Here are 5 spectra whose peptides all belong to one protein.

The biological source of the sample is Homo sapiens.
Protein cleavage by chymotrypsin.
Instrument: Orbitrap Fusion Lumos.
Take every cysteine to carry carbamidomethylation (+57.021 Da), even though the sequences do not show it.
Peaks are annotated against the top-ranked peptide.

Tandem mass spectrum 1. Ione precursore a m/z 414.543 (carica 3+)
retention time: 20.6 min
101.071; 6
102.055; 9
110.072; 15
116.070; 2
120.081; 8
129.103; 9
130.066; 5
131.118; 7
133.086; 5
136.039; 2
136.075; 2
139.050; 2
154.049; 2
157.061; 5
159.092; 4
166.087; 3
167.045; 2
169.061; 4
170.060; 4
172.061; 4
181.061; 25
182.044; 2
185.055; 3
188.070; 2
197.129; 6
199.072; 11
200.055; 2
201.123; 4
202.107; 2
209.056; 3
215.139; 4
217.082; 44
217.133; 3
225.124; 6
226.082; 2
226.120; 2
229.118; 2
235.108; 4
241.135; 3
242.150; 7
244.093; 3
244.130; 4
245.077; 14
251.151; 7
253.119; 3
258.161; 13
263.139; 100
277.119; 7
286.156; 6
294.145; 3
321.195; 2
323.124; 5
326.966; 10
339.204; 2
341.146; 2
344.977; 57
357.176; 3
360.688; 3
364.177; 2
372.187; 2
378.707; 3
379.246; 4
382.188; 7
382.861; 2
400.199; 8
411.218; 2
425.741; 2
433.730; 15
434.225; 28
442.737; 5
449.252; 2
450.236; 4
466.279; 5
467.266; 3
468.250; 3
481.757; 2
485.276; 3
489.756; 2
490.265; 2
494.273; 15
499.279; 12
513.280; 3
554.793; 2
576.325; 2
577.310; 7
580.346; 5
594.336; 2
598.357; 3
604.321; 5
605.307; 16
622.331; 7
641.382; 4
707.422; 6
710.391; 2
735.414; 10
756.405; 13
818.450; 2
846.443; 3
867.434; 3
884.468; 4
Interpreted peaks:
Imm-Q: 101.071
Imm-E: 102.055
Imm-H: 110.072
Imm-F: 120.081
y1+: 166.087
a2+: 217.082
int LQ: 242.150
int QD: 244.093
int DK: 244.130
b2+: 245.077
int IH: 251.151
y2+: 263.139
y5++: 321.195
int LQD: 357.176
int QDK: 372.187
y6++: 378.707
int KIH: 379.246
y3-H2O+: 382.188
y3+: 400.199
y7-H2O++: 433.730
y7-NH3++: 434.225
y7++: 442.737
int LQDK: 485.276
int DKIH: 494.273
y8++: 499.279
y4+: 513.280
y9-H2O++: 554.793
y5+: 641.382
y6+: 756.405
y7-NH3+: 867.434
y7+: 884.468
Shortlist: {"DELQDKIHPF": "99%"}

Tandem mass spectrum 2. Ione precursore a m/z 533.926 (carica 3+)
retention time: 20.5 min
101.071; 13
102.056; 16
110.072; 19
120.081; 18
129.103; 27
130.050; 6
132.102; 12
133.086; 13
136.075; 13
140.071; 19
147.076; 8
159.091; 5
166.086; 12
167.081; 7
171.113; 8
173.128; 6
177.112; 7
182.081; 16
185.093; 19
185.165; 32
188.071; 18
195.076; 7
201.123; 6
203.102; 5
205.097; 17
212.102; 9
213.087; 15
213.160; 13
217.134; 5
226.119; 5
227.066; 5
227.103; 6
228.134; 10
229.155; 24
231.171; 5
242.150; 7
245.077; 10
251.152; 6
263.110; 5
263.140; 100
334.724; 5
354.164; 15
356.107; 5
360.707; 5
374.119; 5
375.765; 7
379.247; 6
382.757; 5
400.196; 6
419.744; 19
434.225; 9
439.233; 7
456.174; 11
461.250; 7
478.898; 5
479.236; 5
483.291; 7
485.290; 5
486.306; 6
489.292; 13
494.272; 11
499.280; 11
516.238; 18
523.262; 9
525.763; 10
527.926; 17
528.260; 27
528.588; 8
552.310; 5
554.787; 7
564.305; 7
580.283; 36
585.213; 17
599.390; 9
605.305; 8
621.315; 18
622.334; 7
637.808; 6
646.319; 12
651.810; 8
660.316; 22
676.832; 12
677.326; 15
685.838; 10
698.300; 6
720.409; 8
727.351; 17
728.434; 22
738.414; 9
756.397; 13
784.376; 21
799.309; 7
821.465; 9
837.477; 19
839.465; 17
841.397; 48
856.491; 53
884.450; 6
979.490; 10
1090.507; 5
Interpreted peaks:
a1+: 101.071
Imm-E: 102.056
Imm-H: 110.072
Imm-F: 120.081
y1+: 166.086
b2-H2O+: 212.102
b2-NH3+: 213.087
y2+: 263.140
int EDE-H2O: 356.107
int EDE: 374.119
int KIH: 379.247
y3+: 400.196
y7-NH3++: 434.225
b4-H2O+: 456.174
int DKIH: 494.272
y8++: 499.280
parent-H2O+++: 527.926
parent-NH3+++: 528.260
y9-H2O++: 554.787
b5-H2O+: 585.213
y10++: 621.315
b11-H2O++: 660.316
y11-H2O++: 676.832
y11-NH3++: 677.326
y11++: 685.838
b6-H2O+: 698.300
y12-H2O++: 727.351
y6+: 756.397
y7+: 884.450
Shortlist: {"QTEDELQDKIHPF": "99%"}

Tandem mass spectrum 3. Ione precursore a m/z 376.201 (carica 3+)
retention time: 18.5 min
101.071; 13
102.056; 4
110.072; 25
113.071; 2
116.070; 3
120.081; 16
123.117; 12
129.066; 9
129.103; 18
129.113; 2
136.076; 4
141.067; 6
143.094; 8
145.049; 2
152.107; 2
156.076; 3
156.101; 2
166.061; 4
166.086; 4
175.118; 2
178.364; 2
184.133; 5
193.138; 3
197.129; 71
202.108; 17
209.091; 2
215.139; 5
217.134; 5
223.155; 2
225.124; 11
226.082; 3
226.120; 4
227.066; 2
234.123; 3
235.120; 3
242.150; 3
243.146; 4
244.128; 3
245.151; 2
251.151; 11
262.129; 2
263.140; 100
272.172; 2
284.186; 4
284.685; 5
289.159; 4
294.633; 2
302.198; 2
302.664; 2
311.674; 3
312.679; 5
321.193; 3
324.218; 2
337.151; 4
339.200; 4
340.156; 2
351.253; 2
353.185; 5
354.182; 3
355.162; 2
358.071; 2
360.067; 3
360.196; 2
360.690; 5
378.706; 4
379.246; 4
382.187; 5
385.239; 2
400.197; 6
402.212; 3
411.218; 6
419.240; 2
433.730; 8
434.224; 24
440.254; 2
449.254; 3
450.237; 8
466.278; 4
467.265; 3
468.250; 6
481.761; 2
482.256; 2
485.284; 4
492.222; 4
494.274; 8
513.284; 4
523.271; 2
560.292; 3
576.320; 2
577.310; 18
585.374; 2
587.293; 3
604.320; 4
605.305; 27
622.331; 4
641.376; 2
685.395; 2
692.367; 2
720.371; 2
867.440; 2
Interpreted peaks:
Imm-Q: 101.071
a1+: 102.056
Imm-H: 110.072
Imm-F: 120.081
y1+: 166.086
a2+: 215.139
b2-H2O+: 225.124
y2+: 263.140
y5-NH3++: 312.679
y5++: 321.193
b3-H2O+: 353.185
y6++: 378.706
int KIH: 379.246
y3-H2O+: 382.187
y3+: 400.197
y7-H2O++: 433.730
y7-NH3++: 434.224
int DKIH: 494.274
y4+: 513.284
y5+: 641.376
y7-NH3+: 867.440
Shortlist: {"ELQDKIHPF": "99%"}

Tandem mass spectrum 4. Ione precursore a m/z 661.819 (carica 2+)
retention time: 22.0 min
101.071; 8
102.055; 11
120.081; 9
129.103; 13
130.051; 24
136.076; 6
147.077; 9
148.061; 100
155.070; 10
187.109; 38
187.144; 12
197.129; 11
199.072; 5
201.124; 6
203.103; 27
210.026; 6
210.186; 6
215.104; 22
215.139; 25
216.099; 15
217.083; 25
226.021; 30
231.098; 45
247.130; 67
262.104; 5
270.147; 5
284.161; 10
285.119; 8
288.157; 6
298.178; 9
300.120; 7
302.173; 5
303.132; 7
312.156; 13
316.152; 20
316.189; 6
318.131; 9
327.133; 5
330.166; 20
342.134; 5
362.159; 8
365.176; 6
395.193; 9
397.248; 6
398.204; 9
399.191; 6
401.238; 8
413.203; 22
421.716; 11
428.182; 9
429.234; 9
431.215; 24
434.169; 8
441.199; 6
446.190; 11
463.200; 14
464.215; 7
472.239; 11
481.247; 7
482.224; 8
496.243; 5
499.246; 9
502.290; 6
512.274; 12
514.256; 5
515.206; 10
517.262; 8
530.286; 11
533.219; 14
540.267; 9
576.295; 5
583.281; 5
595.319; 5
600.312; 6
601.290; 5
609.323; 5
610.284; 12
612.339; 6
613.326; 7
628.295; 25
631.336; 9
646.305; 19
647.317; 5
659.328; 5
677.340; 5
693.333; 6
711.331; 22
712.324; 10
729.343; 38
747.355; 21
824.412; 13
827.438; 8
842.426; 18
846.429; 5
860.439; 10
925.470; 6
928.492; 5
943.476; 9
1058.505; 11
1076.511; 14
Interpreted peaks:
Imm-Q: 101.071
Imm-E: 102.055
y1-H2O+: 130.051
y1+: 148.061
int DV-CO: 187.109
int LT-CO: 187.144
int LT-H2O: 197.129
int ES-H2O: 199.072
int SL: 201.124
a2+: 203.103
int DV: 215.104
int LT: 215.139
int SQ: 216.099
int ES: 217.083
b2+: 231.098
y2+: 247.130
int SLT-H2O: 284.161
int SQS-H2O: 285.119
int TLT-H2O: 298.178
b3-H2O+: 300.120
int SLT: 302.173
int SQS: 303.132
int LTD-H2O: 312.156
int TDV: 316.152
int TLT: 316.189
b3+: 318.131
int LTD: 330.166
y3+: 362.159
b4-H2O+: 428.182
int LTDV: 429.234
int TLTD: 431.215
b4+: 446.190
y4+: 463.200
b5-H2O+: 515.206
b5+: 533.219
y5+: 576.295
b6-H2O+: 628.295
b6+: 646.305
y6-H2O+: 659.328
y6+: 677.340
b7-H2O+: 729.343
b7+: 747.355
b8-H2O+: 842.426
b8+: 860.439
b9-H2O+: 943.476
b10-H2O+: 1058.505
b10+: 1076.511
Shortlist: {"TESQSLTLTDVE": "99%"}

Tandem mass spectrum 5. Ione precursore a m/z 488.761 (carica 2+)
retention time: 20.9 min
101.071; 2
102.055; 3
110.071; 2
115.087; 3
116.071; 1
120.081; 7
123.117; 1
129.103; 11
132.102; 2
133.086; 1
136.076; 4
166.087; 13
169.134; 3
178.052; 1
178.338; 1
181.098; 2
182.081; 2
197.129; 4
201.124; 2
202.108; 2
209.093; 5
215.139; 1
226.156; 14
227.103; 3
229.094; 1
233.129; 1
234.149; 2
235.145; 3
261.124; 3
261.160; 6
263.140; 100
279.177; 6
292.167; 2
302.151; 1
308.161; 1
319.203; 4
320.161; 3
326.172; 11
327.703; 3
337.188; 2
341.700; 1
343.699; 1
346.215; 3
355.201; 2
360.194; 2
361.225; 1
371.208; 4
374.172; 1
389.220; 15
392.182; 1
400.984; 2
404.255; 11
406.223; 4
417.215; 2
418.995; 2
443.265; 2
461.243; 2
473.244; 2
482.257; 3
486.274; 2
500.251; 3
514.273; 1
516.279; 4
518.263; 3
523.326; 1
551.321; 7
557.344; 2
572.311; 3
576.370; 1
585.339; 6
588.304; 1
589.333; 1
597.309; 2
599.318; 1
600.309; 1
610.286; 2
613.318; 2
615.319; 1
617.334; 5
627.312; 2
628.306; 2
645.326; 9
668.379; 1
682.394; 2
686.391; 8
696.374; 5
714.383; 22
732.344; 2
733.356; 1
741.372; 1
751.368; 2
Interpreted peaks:
Imm-E: 102.055
Imm-F: 120.081
Imm-Y: 136.076
y1+: 166.087
int PV-CO: 169.134
int PV: 197.129
int EP-H2O: 209.093
b2+: 226.156
int EP: 227.103
int YP-CO: 233.129
int YP: 261.124
y2+: 263.140
int KY: 292.167
int PVE-H2O: 308.161
int PVE: 326.172
int YPV: 360.194
a3+: 361.225
b3-H2O+: 371.208
y3-H2O+: 374.172
b3+: 389.220
y3+: 392.182
b7++: 406.223
y4-H2O+: 473.244
b4+: 486.274
a5+: 557.344
b5+: 585.339
y5+: 588.304
a6+: 686.391
b6-H2O+: 696.374
b6+: 714.383
y6-H2O+: 733.356
y6+: 751.368
Shortlist: {"PKYPVEPF": "99%"}

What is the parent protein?
Beta-casein (CSN2, P02666, Bos taurus).

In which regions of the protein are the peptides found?
QTEDELQDKIHPF (55-67), DELQDKIHPF (58-67), ELQDKIHPF (59-67), PKYPVEPF (127-134), TESQSLTLTDVE (135-146).

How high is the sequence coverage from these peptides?
The coverage comes to 33 of 224 residues, or 15%.